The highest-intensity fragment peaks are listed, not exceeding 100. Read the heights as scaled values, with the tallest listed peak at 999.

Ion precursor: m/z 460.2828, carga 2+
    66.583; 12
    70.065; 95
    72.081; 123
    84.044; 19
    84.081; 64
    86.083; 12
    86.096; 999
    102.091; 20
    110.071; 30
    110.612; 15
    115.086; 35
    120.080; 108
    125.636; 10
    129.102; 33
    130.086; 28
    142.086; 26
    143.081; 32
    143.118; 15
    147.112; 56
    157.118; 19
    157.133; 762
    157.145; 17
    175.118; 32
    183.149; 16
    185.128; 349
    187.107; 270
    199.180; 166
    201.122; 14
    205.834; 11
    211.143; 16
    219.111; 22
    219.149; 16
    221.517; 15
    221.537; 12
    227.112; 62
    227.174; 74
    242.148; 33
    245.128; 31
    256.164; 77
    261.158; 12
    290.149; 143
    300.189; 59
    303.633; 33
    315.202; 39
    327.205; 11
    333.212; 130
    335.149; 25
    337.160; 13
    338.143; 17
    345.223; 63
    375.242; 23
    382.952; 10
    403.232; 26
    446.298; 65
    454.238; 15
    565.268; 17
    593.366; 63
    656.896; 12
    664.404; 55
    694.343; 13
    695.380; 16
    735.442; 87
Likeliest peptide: ALAAFLK[Carboxymethyl]K 0.75 or anything else 0.25
Interpreted peaks: 147.112 -> y1 | 333.212 -> y2 | 446.298 -> y3 | 593.366 -> y4 | 664.404 -> y5 | 735.442 -> y6 | 185.128 -> b2 | 256.164 -> b3 | 327.205 -> b4 | 129.102 -> y1-18 | 130.086 -> y1-17 | 315.202 -> y2-18 | 157.133 -> a2 | 115.086 -> internal-AA-28 | 143.081 -> internal-AA | 219.111 -> internal-AF | 261.158 -> internal-FL | 290.149 -> internal-AAF | 300.189 -> internal-LK[Carboxymethyl] | 403.232 -> internal-LAAF | 84.081 -> imm(K-17) | 86.096 -> imm(L/I) | 120.080 -> imm(F)

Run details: The study's record names Caenorhabditis elegans and Homo sapiens. Protein digestion was performed with trypsin. Peptides were fragmented with HCD and the spectra were recorded on Q Exactive HF.